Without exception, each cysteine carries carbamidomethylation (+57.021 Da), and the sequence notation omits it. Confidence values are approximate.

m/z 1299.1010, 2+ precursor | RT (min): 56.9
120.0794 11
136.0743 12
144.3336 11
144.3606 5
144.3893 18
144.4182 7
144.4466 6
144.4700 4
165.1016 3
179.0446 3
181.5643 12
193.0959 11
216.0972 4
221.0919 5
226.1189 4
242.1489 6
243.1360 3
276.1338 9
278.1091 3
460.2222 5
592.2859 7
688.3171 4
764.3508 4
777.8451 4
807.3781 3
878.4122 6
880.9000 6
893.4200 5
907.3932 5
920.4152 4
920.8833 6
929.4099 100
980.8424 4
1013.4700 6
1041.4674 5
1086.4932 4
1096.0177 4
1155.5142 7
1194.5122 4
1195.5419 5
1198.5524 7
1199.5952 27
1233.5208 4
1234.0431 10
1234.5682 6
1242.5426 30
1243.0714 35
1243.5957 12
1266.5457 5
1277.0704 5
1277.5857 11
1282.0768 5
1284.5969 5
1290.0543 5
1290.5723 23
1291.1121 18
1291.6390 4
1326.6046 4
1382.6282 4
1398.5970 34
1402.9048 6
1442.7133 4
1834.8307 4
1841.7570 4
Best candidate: GYNTRATNYNAGDRSTDYGIFQI, probability 90%
Mods: none
Precursor error: -2.6 ppm
Matched intensity: 48%
Bonds covered: 8 of 22
Protein: Lysozyme C (LYZ, P61626)
Residues: 55-77
Organism: Homo sapiens
Residues the ladder does not order: G1-Y2, N3-R5, A6-N8, A11-D13, S15-D17, Y18-I23
Fragment matches:
- 120.08: imm. F
- 136.07: imm. Y
- 193.10: a2+
- 216.10: int(NT)
- 221.09: b2+
- 242.15: y2-H2O+
- 243.14: y2-NH3+
- 276.13: int(FQ)
- 592.29: b5+
- 777.85: b14++
- 878.41: b8+
- 920.42: b17-H2O++
- 920.88: b17-NH3++
- 929.41: b17++
- 1041.47: b9+
- 1155.51: b10+
- 1199.60: y10+
- 1266.55: b12-NH3+
- 1290.57: p-NH3++
- 1398.60: b13+
- 1442.71: y13+

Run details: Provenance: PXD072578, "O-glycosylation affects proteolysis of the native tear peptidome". The biological source of the sample is Homo sapiens. The peptides went into the measurement without being digested by a protease. For these measurements the instrument was Orbitrap Eclipse and fragmentation was done by HCD.